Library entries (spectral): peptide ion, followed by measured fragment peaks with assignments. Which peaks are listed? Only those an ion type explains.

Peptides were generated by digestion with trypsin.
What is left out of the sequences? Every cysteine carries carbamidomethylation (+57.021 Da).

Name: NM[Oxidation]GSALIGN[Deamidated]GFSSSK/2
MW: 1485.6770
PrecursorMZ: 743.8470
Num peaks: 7
147.113 11 y1+
262.087 24 b2+
408.211 12 y4+
612.297 19 y6+
784.349 100 y8+
1010.525 16 y10+
1225.613 16 y13+
Posterior probability: 98%